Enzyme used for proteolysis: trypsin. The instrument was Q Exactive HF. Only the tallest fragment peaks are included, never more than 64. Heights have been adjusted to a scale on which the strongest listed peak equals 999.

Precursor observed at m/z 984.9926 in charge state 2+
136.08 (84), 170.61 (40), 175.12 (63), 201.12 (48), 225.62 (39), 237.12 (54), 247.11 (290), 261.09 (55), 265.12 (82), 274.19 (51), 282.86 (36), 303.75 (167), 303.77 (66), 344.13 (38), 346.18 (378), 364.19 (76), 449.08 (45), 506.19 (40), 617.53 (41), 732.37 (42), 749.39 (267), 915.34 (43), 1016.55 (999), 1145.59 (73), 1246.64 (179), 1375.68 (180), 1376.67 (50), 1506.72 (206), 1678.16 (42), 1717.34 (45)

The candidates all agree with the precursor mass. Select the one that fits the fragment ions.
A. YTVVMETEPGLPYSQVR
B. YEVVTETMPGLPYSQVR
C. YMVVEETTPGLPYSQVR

YTVVMETEPGLPYSQVR, choice A. How many b and y ions does each candidate match? 10 for A, 4 for B and 4 for C.

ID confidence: near certain
Identified fragments: 136.08: imm. Y, 175.12: y1, 201.12: int(TV), 237.12: a2, 247.11: b2-H2O, 261.09: int(ME), 265.12: b2, 274.19: y2, 346.18: b3-H2O, 364.19: b3, 732.37: y6-NH3, 749.39: y6, 1016.55: y9, 1145.59: y10, 1246.64: y11, 1375.68: y12, 1506.72: y13